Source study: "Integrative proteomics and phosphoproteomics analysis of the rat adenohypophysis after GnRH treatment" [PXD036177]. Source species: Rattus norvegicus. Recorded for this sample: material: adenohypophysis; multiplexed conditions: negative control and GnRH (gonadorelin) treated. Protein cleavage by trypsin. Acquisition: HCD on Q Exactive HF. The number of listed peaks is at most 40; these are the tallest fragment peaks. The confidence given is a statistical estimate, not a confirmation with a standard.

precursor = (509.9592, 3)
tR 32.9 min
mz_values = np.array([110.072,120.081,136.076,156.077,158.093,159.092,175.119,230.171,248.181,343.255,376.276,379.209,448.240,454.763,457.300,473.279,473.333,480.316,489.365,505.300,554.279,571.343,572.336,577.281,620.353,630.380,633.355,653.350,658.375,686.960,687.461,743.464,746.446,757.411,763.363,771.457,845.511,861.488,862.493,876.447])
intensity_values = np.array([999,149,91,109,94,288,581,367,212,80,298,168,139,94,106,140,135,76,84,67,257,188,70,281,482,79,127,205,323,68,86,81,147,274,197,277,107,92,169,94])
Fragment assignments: imm(H) = 110.072, y1+ = 175.119, y5+ = 620.353, whole tag = 230.171, b4+ = 658.375, b5+ = 771.457, y6+ = 757.411, b3+ = 571.343, y6++ = 379.209, imm(F) = 120.081, y4+ = 473.279, b2+ = 457.300, y1-NH3+ = 158.093, b6++ = 454.763, a5+ = 743.464, b1+ = 343.255, a4+ = 630.380
Proposed sequence: (tmt)-LNNSLHFAQVR (99%)
PTMs: a TMT 6/10/11-plex tag on the N-terminus
Molecular formula: C65[13C]4H111N20[15N]O18
Intensity explained: 57%
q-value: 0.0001
Protein: N-alpha-acetyltransferase 25, NatB auxiliary subunit (Naa25, Q6QI44)
Species: Rattus norvegicus
Observed mass: 1526.856 Da
Order taken from the database: A8-V10